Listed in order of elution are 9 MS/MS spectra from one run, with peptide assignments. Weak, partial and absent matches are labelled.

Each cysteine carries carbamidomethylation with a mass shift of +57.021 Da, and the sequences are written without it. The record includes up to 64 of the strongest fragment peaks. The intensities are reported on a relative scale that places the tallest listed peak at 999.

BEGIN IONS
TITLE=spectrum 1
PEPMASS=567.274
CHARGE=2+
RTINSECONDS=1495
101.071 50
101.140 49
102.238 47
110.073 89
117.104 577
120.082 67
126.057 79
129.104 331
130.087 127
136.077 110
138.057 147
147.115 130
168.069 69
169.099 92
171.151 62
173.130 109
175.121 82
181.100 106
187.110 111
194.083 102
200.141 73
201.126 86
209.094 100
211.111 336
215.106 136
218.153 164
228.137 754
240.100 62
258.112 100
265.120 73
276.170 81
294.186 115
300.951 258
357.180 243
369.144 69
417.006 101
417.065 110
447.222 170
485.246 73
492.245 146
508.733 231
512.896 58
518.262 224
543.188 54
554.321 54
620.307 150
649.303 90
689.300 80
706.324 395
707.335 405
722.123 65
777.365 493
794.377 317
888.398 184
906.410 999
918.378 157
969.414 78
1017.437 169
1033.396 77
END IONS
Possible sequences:
  VQEAGMANDAK: 0.99
Peak assignments: 101.071 immonium Q | 129.104 y1-H2O | 130.087 y1-NH3 | 147.115 y1 | 200.141 a2 | 201.126 y2-NH3 | 211.111 b2-NH3 | 218.153 y2 | 228.137 b2 | 240.100 internal-QE-H2O | 258.112 internal-QE | 357.180 b3 | 447.222 y4 | 485.246 b5 | 508.733 y10-H2O(2+) | 518.262 y5 | 649.303 y6 | 689.300 y7-NH3 | 706.324 y7 | 777.365 y8 | 888.398 y9-H2O | 906.410 y9 | 969.414 b10-H2O | 1017.437 y10-NH3

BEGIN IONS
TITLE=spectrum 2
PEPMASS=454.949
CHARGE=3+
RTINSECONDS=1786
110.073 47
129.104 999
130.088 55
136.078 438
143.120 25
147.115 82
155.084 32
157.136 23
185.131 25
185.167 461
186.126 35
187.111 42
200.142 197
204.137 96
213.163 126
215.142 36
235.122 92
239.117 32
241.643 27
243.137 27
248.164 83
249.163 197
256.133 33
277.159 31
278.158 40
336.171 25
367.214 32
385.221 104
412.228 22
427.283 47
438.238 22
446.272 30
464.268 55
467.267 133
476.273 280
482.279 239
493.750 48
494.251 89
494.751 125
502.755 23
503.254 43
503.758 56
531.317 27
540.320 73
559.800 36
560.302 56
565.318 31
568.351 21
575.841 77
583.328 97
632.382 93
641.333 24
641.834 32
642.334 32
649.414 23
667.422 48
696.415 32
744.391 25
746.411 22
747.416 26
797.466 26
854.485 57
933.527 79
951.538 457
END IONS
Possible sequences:
  VLAKPGTITPHTK: 0.99
Peak assignments: 110.073 immonium H | 129.104 y1-H2O | 130.088 y1-NH3 | 147.115 y1 | 155.084 internal-PG | 157.136 internal-LA-CO | 185.131 internal-LA | 185.167 a2 | 200.142 internal-AK | 213.163 b2 | 215.142 internal-TI | 235.122 internal-PH | 239.117 internal-HT | 241.643 y4(2+) | 248.164 y2 | 256.133 internal-PGT | 336.171 internal-TPH | 367.214 y3-H2O | 385.221 y3 | 464.268 y4-H2O | 467.267 y9-H2O(2+) | 476.273 y9(2+) | 482.279 y4 | 531.317 y10-H2O(2+) | 540.320 y10(2+) | 565.318 y5-H2O | 575.841 y11(2+) | 583.328 y5 | 632.382 y12(2+) | 649.414 b7-H2O | 667.422 b7 | 696.415 y6 | 797.466 y7 | 854.485 y8 | 933.527 y9-H2O | 951.538 y9

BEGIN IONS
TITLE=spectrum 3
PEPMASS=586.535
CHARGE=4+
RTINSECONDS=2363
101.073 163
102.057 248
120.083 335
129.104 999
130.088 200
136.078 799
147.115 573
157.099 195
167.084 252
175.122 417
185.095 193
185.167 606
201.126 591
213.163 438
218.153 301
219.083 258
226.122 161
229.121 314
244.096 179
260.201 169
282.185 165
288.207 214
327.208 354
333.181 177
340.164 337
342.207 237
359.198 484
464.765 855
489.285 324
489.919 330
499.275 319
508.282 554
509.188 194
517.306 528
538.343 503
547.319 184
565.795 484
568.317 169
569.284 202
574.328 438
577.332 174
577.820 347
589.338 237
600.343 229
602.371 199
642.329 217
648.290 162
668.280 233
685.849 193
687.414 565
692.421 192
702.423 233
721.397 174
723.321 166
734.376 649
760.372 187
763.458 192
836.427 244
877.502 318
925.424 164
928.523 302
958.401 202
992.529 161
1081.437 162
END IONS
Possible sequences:
  EMEHLTNEDIDGDGVISKPDK with an M+1 precursor: 0.90
Peak assignments: 102.057 a1 | 129.104 y1-H2O | 130.088 y1-NH3 | 147.115 y1 | 359.198 y3 | 499.275 y10-H2O(2+) | 508.282 y10(2+) | 509.188 b4-H2O | 565.795 y11(2+) | 574.328 y5 | 687.414 y6 | 723.321 b6-H2O | 1081.437 b9-H2O

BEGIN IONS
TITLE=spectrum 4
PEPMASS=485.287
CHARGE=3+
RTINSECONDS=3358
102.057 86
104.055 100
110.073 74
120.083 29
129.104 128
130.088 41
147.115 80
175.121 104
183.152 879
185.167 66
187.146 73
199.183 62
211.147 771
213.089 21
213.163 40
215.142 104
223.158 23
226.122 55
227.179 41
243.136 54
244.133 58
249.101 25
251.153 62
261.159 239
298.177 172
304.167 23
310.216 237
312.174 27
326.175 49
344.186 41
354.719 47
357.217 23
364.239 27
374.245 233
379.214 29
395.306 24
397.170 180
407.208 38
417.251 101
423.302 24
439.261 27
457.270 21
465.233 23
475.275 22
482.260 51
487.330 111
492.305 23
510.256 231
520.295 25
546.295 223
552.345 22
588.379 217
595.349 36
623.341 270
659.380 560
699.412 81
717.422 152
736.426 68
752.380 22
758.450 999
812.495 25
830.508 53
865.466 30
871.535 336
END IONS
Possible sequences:
  MQHLLLETLLNK with an M+1 precursor: 0.99
Peak assignments: 102.057 immonium E | 104.055 immonium M | 110.073 immonium H | 129.104 y1-H2O | 130.088 y1-NH3 | 147.115 y1 | 244.133 y2-NH3 | 261.159 y2 | 312.174 b5(2+) | 326.175 internal-LET-H2O | 344.186 internal-LET | 357.217 y3-NH3 | 364.239 internal-HLL | 374.245 y3 | 379.214 internal-QHL | 397.170 b3 | 457.270 internal-LLET | 482.260 a4 | 487.330 y4 | 510.256 b4 | 588.379 y5 | 595.349 a5 | 623.341 b5 | 699.412 y6-H2O | 717.422 y6 | 736.426 b6 | 812.495 y7-H2O | 830.508 y7 | 865.466 b7

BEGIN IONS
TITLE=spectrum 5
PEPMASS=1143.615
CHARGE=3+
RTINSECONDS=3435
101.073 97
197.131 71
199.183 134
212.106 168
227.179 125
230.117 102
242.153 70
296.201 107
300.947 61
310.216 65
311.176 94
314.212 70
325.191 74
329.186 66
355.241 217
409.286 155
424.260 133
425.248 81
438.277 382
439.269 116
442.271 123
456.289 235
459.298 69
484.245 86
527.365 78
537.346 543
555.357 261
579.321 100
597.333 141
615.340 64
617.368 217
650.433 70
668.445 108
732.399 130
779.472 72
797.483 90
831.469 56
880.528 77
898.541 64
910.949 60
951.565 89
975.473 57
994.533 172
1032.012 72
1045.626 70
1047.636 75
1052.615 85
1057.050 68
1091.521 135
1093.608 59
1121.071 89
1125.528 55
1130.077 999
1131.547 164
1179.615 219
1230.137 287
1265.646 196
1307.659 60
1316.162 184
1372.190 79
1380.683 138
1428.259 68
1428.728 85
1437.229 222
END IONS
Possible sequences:
  LIQTVLETATVPVIETGTGNCHVYVDSAAQLK with an M+1 precursor: 0.99
Peak assignments: 101.073 immonium Q | 197.131 internal-VP | 199.183 a2 | 212.106 internal-QT-H2O | 227.179 b2 | 230.117 internal-QT | 242.153 internal-IQ | 296.201 internal-VPV | 310.216 internal-PVI | 311.176 internal-QTV-H2O | 314.212 internal-TVL | 329.186 internal-QTV | 355.241 b3 | 409.286 internal-VPVI | 438.277 b4-H2O | 439.269 b4-NH3 | 442.271 y4-NH3 | 456.289 b4 | 459.298 y4 | 527.365 a5 | 537.346 b5-H2O | 555.357 b5 | 597.333 internal-PVIETG | 617.368 y6 | 650.433 b6-H2O | 668.445 b6 | 732.399 y7 | 779.472 b7-H2O | 797.483 b7 | 831.469 y8 | 880.528 b8-H2O | 898.541 b8 | 910.949 y17(2+) | 951.565 b9-H2O | 975.473 y18(2+) | 994.533 y9 | 1032.012 y19(2+) | 1052.615 b10-H2O | 1093.608 y10 | 1121.071 y21-H2O(2+) | 1130.077 y21(2+) | 1179.615 y22(2+) | 1230.137 y23(2+) | 1265.646 y24(2+) | 1307.659 y25-NH3(2+) | 1316.162 y25(2+) | 1372.190 y26-NH3(2+) | 1380.683 y26(2+) | 1428.259 y27-H2O(2+) | 1428.728 y27-NH3(2+) | 1437.229 y27(2+)

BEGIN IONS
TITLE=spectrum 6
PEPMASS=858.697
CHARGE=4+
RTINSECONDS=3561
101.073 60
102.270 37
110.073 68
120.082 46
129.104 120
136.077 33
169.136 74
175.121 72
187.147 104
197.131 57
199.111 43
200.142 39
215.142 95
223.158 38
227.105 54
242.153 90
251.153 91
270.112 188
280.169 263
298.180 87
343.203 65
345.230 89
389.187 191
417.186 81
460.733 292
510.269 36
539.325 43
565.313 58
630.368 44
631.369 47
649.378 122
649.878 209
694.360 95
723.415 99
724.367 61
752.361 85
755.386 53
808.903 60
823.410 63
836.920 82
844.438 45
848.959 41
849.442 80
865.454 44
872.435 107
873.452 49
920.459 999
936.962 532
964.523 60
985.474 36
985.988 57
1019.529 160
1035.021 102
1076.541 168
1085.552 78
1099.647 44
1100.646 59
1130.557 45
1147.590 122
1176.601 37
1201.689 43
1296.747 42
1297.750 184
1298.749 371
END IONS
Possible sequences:
  HLN[+0.9840]GETVLVFNHFYAEPVTIQVPEEYLNR with an M+2 precursor: 0.90
Peak assignments: 101.073 immonium Q | 110.073 immonium H | 120.082 immonium F | 136.077 immonium Y | 169.136 internal-PV-CO | 175.121 y1 | 187.147 internal-TI-CO | 197.131 internal-PV | 199.111 internal-EP-CO | 215.142 internal-TI | 223.158 a2 | 227.105 internal-EP | 242.153 internal-IQ | 251.153 b2 | 280.169 internal-PVT-H2O | 298.180 internal-PVT | 343.203 internal-TIQ | 460.733 y7(2+) | 510.269 y8(2+) | 539.325 internal-PVTIQ | 565.313 y4 | 694.360 y5 | 724.367 a7 | 752.361 b7 | 755.386 b13(2+) | 823.410 y6 | 836.920 b14(2+) | 865.454 b8 | 872.435 b15(2+) | 920.459 y7 | 936.962 b16(2+) | 964.523 b9 | 1019.529 y8 | 1035.021 b18(2+) | 1076.541 b19-H2O(2+) | 1085.552 b19(2+) | 1130.557 y9-NH3 | 1147.590 y9

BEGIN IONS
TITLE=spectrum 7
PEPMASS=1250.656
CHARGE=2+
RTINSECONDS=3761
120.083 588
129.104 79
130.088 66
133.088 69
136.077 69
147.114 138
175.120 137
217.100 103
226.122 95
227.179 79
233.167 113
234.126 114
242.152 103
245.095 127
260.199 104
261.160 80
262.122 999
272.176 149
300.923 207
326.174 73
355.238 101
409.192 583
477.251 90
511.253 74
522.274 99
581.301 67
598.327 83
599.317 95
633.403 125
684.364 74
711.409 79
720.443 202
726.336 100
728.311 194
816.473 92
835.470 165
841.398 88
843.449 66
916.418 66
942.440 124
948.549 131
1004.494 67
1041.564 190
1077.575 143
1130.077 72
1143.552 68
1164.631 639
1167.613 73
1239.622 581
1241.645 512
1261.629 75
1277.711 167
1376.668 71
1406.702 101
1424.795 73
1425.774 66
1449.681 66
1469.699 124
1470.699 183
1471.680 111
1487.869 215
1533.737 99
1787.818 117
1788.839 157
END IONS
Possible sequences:
  QILIDQLEAVDEKLEEMQQAR with an M+1 precursor: 0.65
Peak assignments: 175.120 y1 | 242.152 b2 | 355.238 b3 | 711.409 b6 | 1004.494 y8 | 1241.645 parent-NH3(2+) | 1261.629 y10 | 1376.668 y11

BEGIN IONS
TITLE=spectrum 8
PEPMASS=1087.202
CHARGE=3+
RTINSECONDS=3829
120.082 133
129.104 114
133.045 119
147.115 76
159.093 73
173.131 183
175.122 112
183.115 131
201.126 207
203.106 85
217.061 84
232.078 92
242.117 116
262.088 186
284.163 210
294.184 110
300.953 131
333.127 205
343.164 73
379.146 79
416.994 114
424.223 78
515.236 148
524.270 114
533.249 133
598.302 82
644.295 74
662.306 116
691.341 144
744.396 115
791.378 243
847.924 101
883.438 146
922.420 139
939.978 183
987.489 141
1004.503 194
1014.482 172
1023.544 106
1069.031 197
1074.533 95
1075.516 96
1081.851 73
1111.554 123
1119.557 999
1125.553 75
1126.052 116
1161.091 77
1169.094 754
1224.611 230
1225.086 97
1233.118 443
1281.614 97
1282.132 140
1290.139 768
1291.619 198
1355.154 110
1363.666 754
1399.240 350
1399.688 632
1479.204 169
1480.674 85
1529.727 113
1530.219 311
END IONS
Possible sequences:
  VTTCAFNQVTEELAIAEGEGDRTLEYWR with an M+1 precursor: 0.99
Peak assignments: 120.082 immonium F | 133.045 immonium C(cam) | 159.093 immonium W | 173.131 a2 | 175.122 y1 | 183.115 b2-H2O | 201.126 b2 | 203.106 internal-TT | 232.078 internal-CA | 262.088 internal-TC | 284.163 b3-H2O | 333.127 internal-TCA | 379.146 internal-CAF | 515.236 b5-H2O | 524.270 y3 | 533.249 b5 | 598.302 y9(2+) | 662.306 b6-H2O | 691.341 y11(2+) | 791.378 y13(2+) | 847.924 y14(2+) | 883.438 y15(2+) | 922.420 b8 | 939.978 y16(2+) | 1004.503 y17(2+) | 1023.544 y7 | 1069.031 y18(2+) | 1119.557 y19(2+) | 1169.094 y20(2+) | 1224.611 y21-NH3(2+) | 1233.118 y21(2+) | 1281.614 y22-NH3(2+) | 1290.139 y22(2+) | 1355.154 y23-NH3(2+) | 1363.666 y23(2+) | 1479.204 y25(2+) | 1529.727 y26(2+) | 1530.219 y26(2+) 13C

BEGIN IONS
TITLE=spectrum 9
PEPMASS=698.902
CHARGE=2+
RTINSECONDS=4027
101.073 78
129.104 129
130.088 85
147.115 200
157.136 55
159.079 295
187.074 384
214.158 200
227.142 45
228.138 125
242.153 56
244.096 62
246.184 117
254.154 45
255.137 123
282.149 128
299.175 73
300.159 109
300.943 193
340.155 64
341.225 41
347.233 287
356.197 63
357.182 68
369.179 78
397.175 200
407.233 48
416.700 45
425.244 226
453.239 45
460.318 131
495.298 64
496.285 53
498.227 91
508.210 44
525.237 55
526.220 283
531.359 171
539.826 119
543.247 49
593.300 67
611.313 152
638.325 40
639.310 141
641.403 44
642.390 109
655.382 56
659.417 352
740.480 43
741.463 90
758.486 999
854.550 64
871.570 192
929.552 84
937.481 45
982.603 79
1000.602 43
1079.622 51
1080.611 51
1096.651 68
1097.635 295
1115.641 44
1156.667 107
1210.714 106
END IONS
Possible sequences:
  DALN[-17.0265]EIVQALTVK: 0.75
Peak assignments: 101.073 immonium Q | 129.104 y1-H2O | 130.088 y1-NH3 | 147.115 y1 | 159.079 a2 | 187.074 b2 | 228.138 internal-VQ | 246.184 y2 | 282.149 b3-H2O | 299.175 internal-VQA | 300.159 b3 | 340.155 internal-LN[-17.0265]E | 341.225 internal-IVQ | 347.233 y3 | 369.179 a4 | 397.175 b4 | 453.239 internal-LN[-17.0265]EI | 460.318 y4 | 498.227 a5 | 508.210 b5-H2O | 526.220 b5 | 531.359 y5 | 611.313 a6 | 639.310 b6 | 641.403 y6-H2O | 642.390 y6-NH3 | 659.417 y6 | 740.480 y7-H2O | 741.463 y7-NH3 | 758.486 y7 | 854.550 y8-NH3 | 871.570 y8 | 937.481 b9 | 982.603 y9-H2O | 1079.622 y10-H2O | 1080.611 y10-NH3 | 1097.635 y10 | 1210.714 y11

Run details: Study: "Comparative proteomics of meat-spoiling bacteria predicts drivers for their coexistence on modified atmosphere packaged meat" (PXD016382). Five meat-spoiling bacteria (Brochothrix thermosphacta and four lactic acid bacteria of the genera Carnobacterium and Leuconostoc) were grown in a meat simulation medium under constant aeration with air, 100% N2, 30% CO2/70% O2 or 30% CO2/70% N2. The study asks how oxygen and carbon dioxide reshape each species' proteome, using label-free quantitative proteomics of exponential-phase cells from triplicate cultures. The proteins had been digested by trypsin. The peptide ions were fragmented by HCD; the mass spectrometer was Q Exactive HF-X.